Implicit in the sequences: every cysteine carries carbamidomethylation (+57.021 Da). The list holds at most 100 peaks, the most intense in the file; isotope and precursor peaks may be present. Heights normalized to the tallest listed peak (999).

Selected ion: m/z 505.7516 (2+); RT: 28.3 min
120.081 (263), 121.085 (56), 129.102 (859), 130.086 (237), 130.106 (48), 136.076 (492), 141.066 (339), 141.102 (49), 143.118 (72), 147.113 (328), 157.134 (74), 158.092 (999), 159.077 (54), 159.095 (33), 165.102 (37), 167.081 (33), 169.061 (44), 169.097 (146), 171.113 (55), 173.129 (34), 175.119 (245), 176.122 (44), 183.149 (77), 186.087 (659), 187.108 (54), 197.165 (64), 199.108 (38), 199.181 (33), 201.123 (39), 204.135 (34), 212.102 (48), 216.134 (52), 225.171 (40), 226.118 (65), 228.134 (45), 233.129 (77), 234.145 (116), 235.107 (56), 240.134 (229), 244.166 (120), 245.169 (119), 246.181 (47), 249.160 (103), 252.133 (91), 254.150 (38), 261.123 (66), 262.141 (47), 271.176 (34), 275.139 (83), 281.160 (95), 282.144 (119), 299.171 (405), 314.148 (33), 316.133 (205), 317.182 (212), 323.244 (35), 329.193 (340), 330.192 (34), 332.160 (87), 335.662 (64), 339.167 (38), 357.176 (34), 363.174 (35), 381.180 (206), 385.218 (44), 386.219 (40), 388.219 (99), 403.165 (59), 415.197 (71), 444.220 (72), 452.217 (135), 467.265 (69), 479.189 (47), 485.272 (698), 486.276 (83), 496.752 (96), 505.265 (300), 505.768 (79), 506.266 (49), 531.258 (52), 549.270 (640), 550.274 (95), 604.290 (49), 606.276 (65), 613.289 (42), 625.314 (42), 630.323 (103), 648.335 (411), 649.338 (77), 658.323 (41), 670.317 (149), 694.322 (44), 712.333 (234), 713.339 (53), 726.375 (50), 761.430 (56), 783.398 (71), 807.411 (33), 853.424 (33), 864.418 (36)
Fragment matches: y1 at 147.113, y2 at 234.145, y3 at 381.180, y4 at 452.217, y5 at 549.270, y5++ at 275.139, y6 at 712.333, b2 at 186.087, b3 at 299.171, b6 at 630.323, y1-H2O at 129.102, y1-NH3 at 130.086, y2-H2O at 216.134, y3-CH4SO at 317.182, y3-H2O at 363.174, y4-CH4SO at 388.219, y5-CH4SO at 485.272, y5-H2O at 531.258, y6-CH4SO at 648.335, y6-H2O at 694.322, y7-H2O at 807.411, b2-NH3 at 169.061, b3-H2O at 281.160, b3-NH3 at 282.144, b4-H2O at 444.220, a2 at 158.092, a3 at 271.176, p-H2O++ at 496.752, PA-CO internal at 141.102, PA internal at 169.097, YP-CO internal at 233.129, YP internal at 261.123, PAM(ox) internal at 316.133, YPA internal at 332.160, PAM(ox)S internal at 403.165, imm. Y at 136.076, y1-H2O iso1 at 130.106, a2 iso1 at 159.095, y5-CH4SO iso1 at 486.276, y5 iso1 at 550.274, y6-CH4SO iso1 at 649.338, y6 iso1 at 713.339
Best match: NAIYPAM(ox)SK - high
PTMs: oxidation on M7
Chemical formula: C44H71N11O14S
Theoretical neutral mass: 1009.4903 Da
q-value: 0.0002
Protein: Uncharacterized protein (TDE_2708, Q73J68)
Protein positions: 1665-1673
Organism: Treponema denticola
Precursor neutral mass: 1009.489 Da

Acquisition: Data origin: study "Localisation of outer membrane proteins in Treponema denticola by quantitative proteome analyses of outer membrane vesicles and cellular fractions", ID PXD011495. Sample origin: Treponema denticola ATCC 35405. Sample conditions: strain: ATCC 35405. Proteins were subjected to digestion with trypsin. These spectra were measured on Q Exactive.